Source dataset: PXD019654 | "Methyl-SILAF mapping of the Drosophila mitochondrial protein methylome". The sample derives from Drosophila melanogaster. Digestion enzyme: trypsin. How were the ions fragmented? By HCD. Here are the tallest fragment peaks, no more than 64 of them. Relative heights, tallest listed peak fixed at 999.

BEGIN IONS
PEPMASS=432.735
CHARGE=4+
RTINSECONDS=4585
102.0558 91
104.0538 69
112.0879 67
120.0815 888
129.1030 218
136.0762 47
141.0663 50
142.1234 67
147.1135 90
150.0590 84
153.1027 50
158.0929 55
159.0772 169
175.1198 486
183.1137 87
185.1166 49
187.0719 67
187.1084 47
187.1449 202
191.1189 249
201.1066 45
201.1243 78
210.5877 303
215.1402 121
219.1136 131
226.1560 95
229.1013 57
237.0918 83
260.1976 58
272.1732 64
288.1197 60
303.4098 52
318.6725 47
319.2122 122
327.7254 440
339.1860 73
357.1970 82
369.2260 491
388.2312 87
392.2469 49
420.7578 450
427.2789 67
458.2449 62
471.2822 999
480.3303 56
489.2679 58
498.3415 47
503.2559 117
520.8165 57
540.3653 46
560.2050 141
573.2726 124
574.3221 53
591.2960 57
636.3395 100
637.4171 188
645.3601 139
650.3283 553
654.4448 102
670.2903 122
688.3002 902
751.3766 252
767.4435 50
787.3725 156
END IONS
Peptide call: KPMTDDVTGEPLIRR - high
Modifications: none; Elemental formula: C73H126N22O24S; Explained intensity: 54%; Bonds covered: 10 of 14; Measured neutral mass: 1726.911 Da
Fragment matches:
immonium E: 102.0558
immonium M: 104.0538
immonium R-NH3: 112.0879
int TG-H2O: 141.0663
y1-NH3: 158.0929
int TG: 159.0772
y1: 175.1198
int VT-H2O: 183.1137
int GE: 187.0719
int PM-CO: 201.1066
int VT: 201.1243
b2: 226.1560
int PM: 229.1013
int TGE: 288.1197
y5-NH3^2: 319.2122
y5^2: 327.7254
b3-H2O: 339.1860
b3: 357.1970
y6^2: 392.2469
y7^2: 420.7578
y3-NH3: 427.2789
b4: 458.2449
y8^2: 471.2822
int PLIR: 480.3303
y9^2: 520.8165
y4-NH3: 540.3653
int PMTDD: 560.2050
b5: 573.2726
y5-NH3: 637.4171
y5: 654.4448
b6-H2O: 670.2903
b6: 688.3002
b7: 787.3725